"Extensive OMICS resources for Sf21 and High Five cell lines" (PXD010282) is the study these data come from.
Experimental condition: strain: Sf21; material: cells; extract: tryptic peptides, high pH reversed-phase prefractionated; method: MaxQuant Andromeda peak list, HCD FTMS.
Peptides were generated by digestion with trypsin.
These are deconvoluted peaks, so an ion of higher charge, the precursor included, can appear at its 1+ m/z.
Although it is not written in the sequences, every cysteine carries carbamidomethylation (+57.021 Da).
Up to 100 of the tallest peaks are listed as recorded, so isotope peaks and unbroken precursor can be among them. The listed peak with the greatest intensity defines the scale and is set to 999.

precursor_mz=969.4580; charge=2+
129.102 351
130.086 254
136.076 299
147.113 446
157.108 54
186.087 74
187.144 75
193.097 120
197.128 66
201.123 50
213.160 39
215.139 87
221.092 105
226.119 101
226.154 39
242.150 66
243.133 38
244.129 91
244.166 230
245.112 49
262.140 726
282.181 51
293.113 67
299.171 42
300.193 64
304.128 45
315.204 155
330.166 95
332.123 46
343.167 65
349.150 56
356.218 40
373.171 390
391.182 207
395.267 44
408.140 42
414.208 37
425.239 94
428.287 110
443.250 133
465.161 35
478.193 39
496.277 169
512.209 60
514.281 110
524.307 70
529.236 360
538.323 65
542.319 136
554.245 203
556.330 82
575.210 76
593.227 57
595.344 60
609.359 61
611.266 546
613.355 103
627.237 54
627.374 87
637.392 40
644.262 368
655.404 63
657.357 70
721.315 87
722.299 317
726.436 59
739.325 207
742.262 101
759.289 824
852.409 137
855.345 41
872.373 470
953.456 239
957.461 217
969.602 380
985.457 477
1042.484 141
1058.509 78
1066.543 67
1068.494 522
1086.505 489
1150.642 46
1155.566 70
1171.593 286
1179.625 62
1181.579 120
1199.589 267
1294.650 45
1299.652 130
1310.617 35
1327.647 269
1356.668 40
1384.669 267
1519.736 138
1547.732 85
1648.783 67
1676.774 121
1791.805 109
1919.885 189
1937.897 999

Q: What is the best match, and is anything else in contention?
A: RGEADDDIITIQGYEDK
How sure: 99%
Alternatives: none found

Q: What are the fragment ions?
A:
y1: 147.113
y2: 262.140
y3: 391.182
y4: 554.245
y5: 611.266
y6: 739.325
y7: 852.409
y8: 953.456
y9: 1066.543
y10: 1179.625
y11: 1294.650
b4: 414.208
b5: 529.236
b6: 644.262
b7: 759.289
b8: 872.373
b9: 985.457
b10: 1086.505
b11: 1199.589
b12: 1327.647
b13: 1384.669
b14: 1547.732
b15: 1676.774
b16: 1791.805
y1-H2O: 129.102
y1-NH3: 130.086
y2-H2O: 244.129
y2-NH3: 245.112
y3-H2O: 373.171
y6-H2O: 721.315
y6-NH3: 722.299
b5-NH3: 512.209
b6-NH3: 627.237
b7-NH3: 742.262
b8-NH3: 855.345
b10-H2O: 1068.494
b11-H2O: 1181.579
b12-NH3: 1310.617
a9: 957.461
a10: 1058.509
a11: 1171.593
a12: 1299.652
a13: 1356.668
a14: 1519.736
a15: 1648.783
parent: 1937.897
internal-QG: 186.087
internal-IT-CO: 187.144
internal-GY-CO: 193.097
internal-IT-H2O: 197.128
internal-IT: 215.139
internal-GY: 221.092
internal-IQ: 242.150
internal-YE: 293.113
internal-IQG: 299.171
internal-QGY: 349.150
internal-YED: 408.140
internal-DIIT: 443.250
internal-GYED: 465.161
internal-QGYE: 478.193
imm. Y: 136.076

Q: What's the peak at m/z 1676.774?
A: The peak at m/z 1676.774 is assigned to b15, which represents the first 15 residues (RGEADDDIITIQGYE), charge 1+.

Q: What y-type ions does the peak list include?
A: y1, y2, y3, y4, y5, y6, y7, y8, y9, y10 and y11.

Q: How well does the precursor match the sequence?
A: The computed m/z is 969.4580; the error is therefore 0.0 ppm.